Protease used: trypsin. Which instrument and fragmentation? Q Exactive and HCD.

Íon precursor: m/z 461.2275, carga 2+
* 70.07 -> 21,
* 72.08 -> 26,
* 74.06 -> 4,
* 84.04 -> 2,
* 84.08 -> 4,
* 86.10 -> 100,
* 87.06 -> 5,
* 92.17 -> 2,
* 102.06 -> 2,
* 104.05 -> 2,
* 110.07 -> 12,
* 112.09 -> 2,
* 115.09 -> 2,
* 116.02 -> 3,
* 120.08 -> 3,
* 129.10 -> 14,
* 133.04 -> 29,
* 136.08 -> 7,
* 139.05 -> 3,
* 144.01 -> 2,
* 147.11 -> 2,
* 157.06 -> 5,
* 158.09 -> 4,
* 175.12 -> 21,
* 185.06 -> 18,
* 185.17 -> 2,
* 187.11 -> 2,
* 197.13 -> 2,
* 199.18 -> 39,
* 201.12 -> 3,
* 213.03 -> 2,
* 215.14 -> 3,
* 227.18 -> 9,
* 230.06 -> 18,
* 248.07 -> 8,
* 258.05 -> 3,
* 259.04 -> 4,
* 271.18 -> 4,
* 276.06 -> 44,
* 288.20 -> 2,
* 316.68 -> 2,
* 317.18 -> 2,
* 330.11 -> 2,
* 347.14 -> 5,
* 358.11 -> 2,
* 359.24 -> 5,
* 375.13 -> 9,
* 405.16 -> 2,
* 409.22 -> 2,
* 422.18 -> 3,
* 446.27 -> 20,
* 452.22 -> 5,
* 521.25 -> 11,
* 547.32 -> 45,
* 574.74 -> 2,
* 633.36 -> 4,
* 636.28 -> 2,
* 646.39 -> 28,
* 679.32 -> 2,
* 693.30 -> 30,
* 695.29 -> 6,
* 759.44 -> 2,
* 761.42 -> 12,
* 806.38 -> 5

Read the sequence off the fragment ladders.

Precursor m/z 461.2275, charge 2+, neutral mass 920.440 Da.

In the y series, reading runs from the C-terminus and begins at water plus a proton (19.018):
y1 175.12: +156.10 = R
y2 288.20: +113.08 = L/I
y3 359.24: +71.04 = A
y4 446.27: +87.03 = S
y5 547.32: +101.05 = T
y6 646.39: +99.07 = V
y7 761.42: +115.03 = D
MH+ - last y ion: 160.03 = C(+57.02)

The b ladder begins at 1.007 (a proton) and is read from the N-terminus:
b2 276.06: +275.05 = a gap consistent with C(+57.02) + D
b3 375.13: +99.07 = V

Peptide match C(+57.02)DVTSALR; calc. mass 920.439 Da. The ladders do not distinguish L from I.

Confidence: near certain
Peak labels: y1 (175.12) | y2 (288.20) | y3 (359.24) | y4 (446.27) | y5 (547.32) | y6 (646.39) | y7 (761.42) | b2 (276.06) | b3 (375.13) | y1-NH3 (158.09) | y2-NH3 (271.18) | b2-H2O (258.05) | a1 (133.04) | a2 (248.07) | a3 (347.14) | precursor-H2O++ (452.22) | int(VT) (201.12) | V immonium (72.08) | T immonium (74.06) | L/I immonium (86.10) | R-NH3 immonium (112.09)